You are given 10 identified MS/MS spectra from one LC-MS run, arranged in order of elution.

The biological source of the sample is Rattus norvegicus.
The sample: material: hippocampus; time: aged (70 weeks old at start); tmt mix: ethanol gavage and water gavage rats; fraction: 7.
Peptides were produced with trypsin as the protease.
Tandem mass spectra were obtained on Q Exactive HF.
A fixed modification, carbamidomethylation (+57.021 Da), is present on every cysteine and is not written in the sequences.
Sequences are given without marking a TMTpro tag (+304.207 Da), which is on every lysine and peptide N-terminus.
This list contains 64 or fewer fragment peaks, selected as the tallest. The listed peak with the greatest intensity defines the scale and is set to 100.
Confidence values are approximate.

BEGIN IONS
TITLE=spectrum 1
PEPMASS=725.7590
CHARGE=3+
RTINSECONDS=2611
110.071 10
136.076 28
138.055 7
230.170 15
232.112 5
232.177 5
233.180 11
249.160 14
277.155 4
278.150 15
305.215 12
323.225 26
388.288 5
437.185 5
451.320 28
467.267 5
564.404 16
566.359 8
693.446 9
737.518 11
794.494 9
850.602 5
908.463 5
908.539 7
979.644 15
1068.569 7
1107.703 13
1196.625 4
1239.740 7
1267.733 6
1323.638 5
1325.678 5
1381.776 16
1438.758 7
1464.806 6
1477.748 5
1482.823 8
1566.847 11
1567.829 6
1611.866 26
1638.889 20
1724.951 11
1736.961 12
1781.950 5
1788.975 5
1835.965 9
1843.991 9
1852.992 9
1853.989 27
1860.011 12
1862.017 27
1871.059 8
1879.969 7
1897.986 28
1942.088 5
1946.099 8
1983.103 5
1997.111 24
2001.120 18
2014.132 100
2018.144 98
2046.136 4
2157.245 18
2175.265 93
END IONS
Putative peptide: KLEQCNTELK (confidence 99%)
Modifications: only the fixed ones
Error: +0.0 ppm
Backbone bonds with an ion: 9 of 9
Species: Rattus norvegicus
Peak identities: intact tag = 305.215; y1 = 451.320; y2 = 564.404; y3 = 693.446; b1 = 737.518; y4 = 794.494; b2 = 850.602; y5 = 908.539; b3 = 979.644; y6 = 1068.569; b4 = 1107.703; y7 = 1196.625; a5 = 1239.740; b5 = 1267.733; y8 = 1325.678; b6 = 1381.776; y9 = 1438.758; b7-H2O = 1464.806; b7 = 1482.823; b8 = 1611.866; b9 = 1724.951; precursor = 2175.265

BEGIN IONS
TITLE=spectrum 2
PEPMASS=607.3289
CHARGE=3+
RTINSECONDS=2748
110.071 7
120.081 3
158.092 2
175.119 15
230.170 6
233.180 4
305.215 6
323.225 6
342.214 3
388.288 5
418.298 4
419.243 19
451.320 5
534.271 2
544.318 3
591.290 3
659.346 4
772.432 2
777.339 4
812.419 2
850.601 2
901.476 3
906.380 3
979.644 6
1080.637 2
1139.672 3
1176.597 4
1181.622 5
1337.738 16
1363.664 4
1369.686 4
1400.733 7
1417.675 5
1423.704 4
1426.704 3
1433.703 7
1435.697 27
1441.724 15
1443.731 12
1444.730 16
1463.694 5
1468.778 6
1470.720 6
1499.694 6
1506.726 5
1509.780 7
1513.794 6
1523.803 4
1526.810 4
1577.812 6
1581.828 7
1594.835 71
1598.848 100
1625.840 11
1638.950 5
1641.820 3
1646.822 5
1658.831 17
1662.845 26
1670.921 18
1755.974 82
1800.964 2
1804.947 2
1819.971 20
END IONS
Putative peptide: LKECM[+15.9949]DMLR (confidence 90%)
Modifications: oxidation on M5
Error: -0.1 ppm
Backbone bonds with an ion: 7 of 8
Species: Rattus norvegicus
Peak identities: y1-NH3 = 158.092; y1 = 175.119; intact tag = 305.215; b1 = 418.298; y3 = 419.243; y4 = 534.271; y6-CH4SO = 777.339; b2 = 850.601; y7-CH4SO = 906.380; b3 = 979.644; b4 = 1139.672; b6-CH4SO = 1337.738; b7-CH4SO = 1468.778; precursor = 1819.971

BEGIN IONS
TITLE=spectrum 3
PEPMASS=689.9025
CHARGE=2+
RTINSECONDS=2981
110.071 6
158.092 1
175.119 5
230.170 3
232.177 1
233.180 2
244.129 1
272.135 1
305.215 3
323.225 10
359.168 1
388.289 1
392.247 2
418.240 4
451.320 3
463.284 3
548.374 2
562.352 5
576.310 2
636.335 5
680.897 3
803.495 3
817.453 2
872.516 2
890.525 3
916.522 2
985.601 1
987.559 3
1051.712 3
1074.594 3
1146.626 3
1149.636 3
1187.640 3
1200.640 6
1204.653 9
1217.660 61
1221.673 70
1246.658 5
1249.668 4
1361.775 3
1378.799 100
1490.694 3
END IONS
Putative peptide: SAVQLSLSNR (confidence 90%)
Modifications: only the fixed ones
Error: +0.3 ppm
Backbone bonds with an ion: 6 of 9
Species: Rattus norvegicus
Peak identities: y1-NH3 = 158.092; y1 = 175.119; y2-NH3 = 272.135; intact tag = 305.215; y3-NH3 = 359.168; b1 = 392.247; b2 = 463.284; b3 = 562.352; y5 = 576.310; precursor-H2O^2 = 680.897; b5 = 803.495; y7 = 817.453; b6-H2O = 872.516; b6 = 890.525; y8 = 916.522; b7-H2O = 985.601; y9 = 987.559; precursor = 1378.799

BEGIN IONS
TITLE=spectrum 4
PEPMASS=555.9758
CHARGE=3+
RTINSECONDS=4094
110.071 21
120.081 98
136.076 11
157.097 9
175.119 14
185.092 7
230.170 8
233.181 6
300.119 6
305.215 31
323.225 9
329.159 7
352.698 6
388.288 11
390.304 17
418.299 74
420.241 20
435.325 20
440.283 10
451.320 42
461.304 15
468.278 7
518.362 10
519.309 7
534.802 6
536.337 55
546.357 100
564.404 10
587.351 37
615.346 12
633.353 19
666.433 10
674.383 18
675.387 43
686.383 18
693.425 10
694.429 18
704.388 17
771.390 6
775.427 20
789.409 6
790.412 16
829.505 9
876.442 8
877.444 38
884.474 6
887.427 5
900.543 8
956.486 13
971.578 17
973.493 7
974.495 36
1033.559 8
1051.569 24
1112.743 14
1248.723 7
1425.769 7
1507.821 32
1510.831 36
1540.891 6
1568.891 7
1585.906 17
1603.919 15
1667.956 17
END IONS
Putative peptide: LQFPSDSPTLTR (confidence 99%)
Modifications: only the fixed ones
Error: -0.2 ppm
Backbone bonds with an ion: 8 of 11
Peak identities: Imm-F = 120.081; y1 = 175.119; int PSD = 300.119; intact tag = 305.215; a1 = 390.304; b1 = 418.299; a2 = 518.362; b2 = 546.357; y5 = 587.351; y6 = 674.383; b3 = 693.425; y7 = 789.409; y8 = 876.442; y9 = 973.493

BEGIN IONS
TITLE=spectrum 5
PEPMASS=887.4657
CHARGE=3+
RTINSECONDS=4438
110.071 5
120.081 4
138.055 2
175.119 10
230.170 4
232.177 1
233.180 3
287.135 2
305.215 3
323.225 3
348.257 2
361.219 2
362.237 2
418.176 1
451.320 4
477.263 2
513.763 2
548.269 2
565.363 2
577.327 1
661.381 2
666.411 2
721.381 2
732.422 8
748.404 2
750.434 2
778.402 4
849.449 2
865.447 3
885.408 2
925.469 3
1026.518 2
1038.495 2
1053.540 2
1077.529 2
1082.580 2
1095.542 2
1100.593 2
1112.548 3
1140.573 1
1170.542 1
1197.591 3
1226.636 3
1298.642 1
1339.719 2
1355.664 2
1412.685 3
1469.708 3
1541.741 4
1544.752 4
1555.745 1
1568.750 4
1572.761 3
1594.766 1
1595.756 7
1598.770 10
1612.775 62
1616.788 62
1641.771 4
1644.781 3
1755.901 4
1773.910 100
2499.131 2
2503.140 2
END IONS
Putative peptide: QDLAPSTTLLGTGCSGMTGGK (confidence 90%)
Modifications: only the fixed ones
Error: -2.0 ppm
Backbone bonds with an ion: 5 of 20
Species: Rattus norvegicus
Peak identities: intact tag = 305.215; y1 = 451.320; y3 = 565.363; b3 = 661.381; y4 = 666.411; b4 = 732.422; b8-H2O = 1100.593; y12-NH3 = 1412.685

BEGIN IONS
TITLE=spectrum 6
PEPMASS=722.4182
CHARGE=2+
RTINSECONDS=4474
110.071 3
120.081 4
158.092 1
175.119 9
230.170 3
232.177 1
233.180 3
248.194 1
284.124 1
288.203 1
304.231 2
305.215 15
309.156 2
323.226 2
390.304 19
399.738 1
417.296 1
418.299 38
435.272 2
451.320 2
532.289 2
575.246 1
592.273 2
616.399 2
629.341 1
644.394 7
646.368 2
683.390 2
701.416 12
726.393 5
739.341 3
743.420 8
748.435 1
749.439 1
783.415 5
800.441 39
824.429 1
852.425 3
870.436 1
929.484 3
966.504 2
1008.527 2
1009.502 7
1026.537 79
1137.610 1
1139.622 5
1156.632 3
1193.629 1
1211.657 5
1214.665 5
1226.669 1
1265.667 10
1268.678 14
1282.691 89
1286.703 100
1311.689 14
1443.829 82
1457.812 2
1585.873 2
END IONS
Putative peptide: LPEGPPNFLR (confidence 99%)
Modifications: only the fixed ones
Error: +0.8 ppm
Backbone bonds with an ion: 8 of 9
Peak identities: Imm-F = 120.081; y1-NH3 = 158.092; y1 = 175.119; int PEG = 284.124; y2 = 288.203; intact tag = 305.215; int PPN = 309.156; a1 = 390.304; b1 = 418.299; y3 = 435.272; y4-NH3 = 532.289; int PEGPPN = 592.273; a3 = 616.399; y5-NH3 = 629.341; b3 = 644.394; y5 = 646.368; b4 = 701.416; y6-NH3 = 726.393; y6 = 743.420; y7-NH3 = 783.415; y7 = 800.441; y8 = 929.484; y9-H2O = 1008.527; y9-NH3 = 1009.502; y9 = 1026.537; b8 = 1156.632; precursor = 1443.829

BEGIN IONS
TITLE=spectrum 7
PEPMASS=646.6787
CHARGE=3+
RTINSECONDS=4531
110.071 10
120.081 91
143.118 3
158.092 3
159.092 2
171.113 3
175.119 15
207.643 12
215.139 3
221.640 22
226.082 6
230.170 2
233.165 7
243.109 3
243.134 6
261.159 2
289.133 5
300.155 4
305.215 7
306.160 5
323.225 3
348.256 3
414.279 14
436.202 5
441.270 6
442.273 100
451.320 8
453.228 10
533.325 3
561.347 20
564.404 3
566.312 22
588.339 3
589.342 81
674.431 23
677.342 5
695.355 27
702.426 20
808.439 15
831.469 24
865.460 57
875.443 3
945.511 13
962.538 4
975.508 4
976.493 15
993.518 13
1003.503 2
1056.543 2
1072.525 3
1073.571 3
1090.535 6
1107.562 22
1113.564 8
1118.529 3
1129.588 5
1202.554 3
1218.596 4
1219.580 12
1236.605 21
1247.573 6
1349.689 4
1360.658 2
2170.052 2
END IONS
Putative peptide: HFIENQGLELFMR (confidence 99%)
Modifications: only the fixed ones
Error: -0.6 ppm
Backbone bonds with an ion: 12 of 12
Species: Rattus norvegicus
Peak identities: Imm-H = 110.071; Imm-F = 120.081; int GL-CO = 143.118; y1-NH3 = 158.092; int GL = 171.113; y1 = 175.119; int IE-CO = 215.139; b1^2 = 221.640; int FI-CO = 233.165; int NQ = 243.109; int IE = 243.134; int FI = 261.159; y2-NH3 = 289.133; int GLE = 300.155; intact tag = 305.215; y2 = 306.160; a1 = 414.279; y3-NH3 = 436.202; b1 = 442.273; y3 = 453.228; a2 = 561.347; y4 = 566.312; b2 = 589.342; a3 = 674.431; y5-H2O = 677.342; y5 = 695.355; b3 = 702.426; y6 = 808.439; b4 = 831.469; y7 = 865.460; b5 = 945.511; y8-H2O = 975.508; y8-NH3 = 976.493; y8 = 993.518; b6-NH3 = 1056.543; b6 = 1073.571; y9-NH3 = 1090.535; y9 = 1107.562; b7-NH3 = 1113.564; y10-H2O = 1218.596; y10-NH3 = 1219.580; y10 = 1236.605; y11 = 1349.689

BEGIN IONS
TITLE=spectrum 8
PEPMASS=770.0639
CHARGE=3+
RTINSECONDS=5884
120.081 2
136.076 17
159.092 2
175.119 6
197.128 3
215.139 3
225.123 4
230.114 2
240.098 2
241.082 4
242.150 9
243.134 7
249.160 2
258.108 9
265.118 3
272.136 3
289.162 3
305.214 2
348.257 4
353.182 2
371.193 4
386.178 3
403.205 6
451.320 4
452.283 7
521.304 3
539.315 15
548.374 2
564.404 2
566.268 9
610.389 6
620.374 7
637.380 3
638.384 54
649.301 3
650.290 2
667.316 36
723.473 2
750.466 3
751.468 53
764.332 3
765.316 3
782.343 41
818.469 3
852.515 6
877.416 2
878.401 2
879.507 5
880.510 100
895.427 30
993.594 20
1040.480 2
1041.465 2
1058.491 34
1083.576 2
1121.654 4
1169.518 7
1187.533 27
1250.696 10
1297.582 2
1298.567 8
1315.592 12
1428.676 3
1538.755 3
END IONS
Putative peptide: FSVLELQEYLDTYNNR (confidence 99%)
Modifications: only the fixed ones
Error: -0.4 ppm
Backbone bonds with an ion: 15 of 15
Species: Rattus norvegicus
Peak identities: Imm-F = 120.081; Imm-Y = 136.076; y1 = 175.119; int LE-CO = 215.139; int LE-H2O = 225.123; int QE-CO = 230.114; int QE-H2O = 240.098; int LQ = 242.150; int LE = 243.134; int QE = 258.108; int TY = 265.118; y2-NH3 = 272.136; y2 = 289.162; intact tag = 305.214; int ELQ-H2O = 353.182; int ELQ = 371.193; y3-NH3 = 386.178; y3 = 403.205; b1 = 452.283; b2-H2O = 521.304; b2 = 539.315; y4 = 566.268; a3 = 610.389; b3-H2O = 620.374; b3 = 638.384; y5-H2O = 649.301; y5-NH3 = 650.290; y5 = 667.316; a4 = 723.473; b4 = 751.468; y6-H2O = 764.332; y6-NH3 = 765.316; y6 = 782.343; a5 = 852.515; y7-H2O = 877.416; y7-NH3 = 878.401; b5 = 880.510; y7 = 895.427; b6 = 993.594; y8-H2O = 1040.480; y8-NH3 = 1041.465; y8 = 1058.491; b7 = 1121.654; y9-H2O = 1169.518; y9 = 1187.533; b8 = 1250.696; y10-H2O = 1297.582; y10-NH3 = 1298.567; y10 = 1315.592; y11 = 1428.676

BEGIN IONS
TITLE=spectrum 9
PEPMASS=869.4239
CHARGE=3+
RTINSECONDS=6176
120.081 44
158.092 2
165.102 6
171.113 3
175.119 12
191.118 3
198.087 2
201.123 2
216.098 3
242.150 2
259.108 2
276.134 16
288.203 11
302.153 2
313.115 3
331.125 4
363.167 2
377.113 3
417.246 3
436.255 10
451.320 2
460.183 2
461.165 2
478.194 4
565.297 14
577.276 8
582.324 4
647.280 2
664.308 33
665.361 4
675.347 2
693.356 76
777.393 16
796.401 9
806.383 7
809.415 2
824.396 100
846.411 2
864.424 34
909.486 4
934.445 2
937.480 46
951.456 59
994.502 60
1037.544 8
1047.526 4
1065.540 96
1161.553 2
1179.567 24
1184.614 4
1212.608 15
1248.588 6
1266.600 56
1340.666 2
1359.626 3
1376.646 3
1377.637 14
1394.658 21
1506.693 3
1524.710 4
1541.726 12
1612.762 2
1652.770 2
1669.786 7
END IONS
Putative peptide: MEQMLGAFQSDLSSISCEIR (confidence 99%)
Modifications: only the fixed ones
Error: -0.5 ppm
Backbone bonds with an ion: 18 of 19
Species: Rattus norvegicus
Peak identities: Imm-F = 120.081; y1-NH3 = 158.092; int LG = 171.113; y1 = 175.119; int QS-H2O = 198.087; int LS = 201.123; int QS = 216.098; int LGA = 242.150; int FQ = 276.134; y2 = 288.203; int MLG = 302.153; int QSD-H2O = 313.115; int QSD = 331.125; int FQS = 363.167; int SCE = 377.113; y3 = 417.246; b1 = 436.255; int FQSD = 478.194; b2 = 565.297; y4 = 577.276; y5-NH3 = 647.280; y5 = 664.308; a3 = 665.361; b3-H2O = 675.347; b3 = 693.356; y6 = 777.393; a4 = 796.401; b4-H2O = 806.383; b4 = 824.396; y7-H2O = 846.411; y7 = 864.424; a5 = 909.486; b5 = 937.480; y8 = 951.456; b6 = 994.502; a7 = 1037.544; b7-H2O = 1047.526; b7 = 1065.540; y10-H2O = 1161.553; y10 = 1179.567; a8 = 1184.614; b8 = 1212.608; y11-H2O = 1248.588; y11 = 1266.600; b9 = 1340.666; y12-H2O = 1376.646; y12-NH3 = 1377.637; y12 = 1394.658; b11-H2O = 1524.710; y13 = 1541.726; y14 = 1612.762; y15-NH3 = 1652.770; y15 = 1669.786

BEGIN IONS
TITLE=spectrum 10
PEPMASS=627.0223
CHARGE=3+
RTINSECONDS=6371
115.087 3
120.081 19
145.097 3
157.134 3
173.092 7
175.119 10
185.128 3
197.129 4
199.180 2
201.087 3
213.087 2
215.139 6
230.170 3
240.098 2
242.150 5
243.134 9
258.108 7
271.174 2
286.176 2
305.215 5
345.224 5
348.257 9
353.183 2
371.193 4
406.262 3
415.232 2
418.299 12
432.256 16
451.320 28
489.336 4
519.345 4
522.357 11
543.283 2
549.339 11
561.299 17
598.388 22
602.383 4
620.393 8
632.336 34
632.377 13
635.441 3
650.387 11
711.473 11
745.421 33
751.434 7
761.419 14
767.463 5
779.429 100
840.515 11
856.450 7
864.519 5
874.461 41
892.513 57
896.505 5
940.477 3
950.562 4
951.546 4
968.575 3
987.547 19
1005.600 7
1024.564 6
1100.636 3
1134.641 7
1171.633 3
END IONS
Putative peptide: LMTEIIELAESGIR (confidence 99%)
Modifications: only the fixed ones
Error: -0.3 ppm
Backbone bonds with an ion: 12 of 13
Species: Rattus norvegicus
Peak identities: int LA-CO = 157.134; int AE-CO = 173.092; y1 = 175.119; int LA = 185.128; int AE = 201.087; int EI-CO = 215.139; int EI = 243.134; y2-NH3 = 271.174; intact tag = 305.215; y3 = 345.224; y4-NH3 = 415.232; b1 = 418.299; y4 = 432.256; b2 = 549.339; y5 = 561.299; y6 = 632.336; b3-H2O = 632.377; b3 = 650.387; y7 = 745.421; a4 = 751.434; b4-H2O = 761.419; b4 = 779.429; y8-H2O = 856.450; a5 = 864.519; y8 = 874.461; b5 = 892.513; y9 = 987.547; b6 = 1005.600; y10 = 1100.636; b7 = 1134.641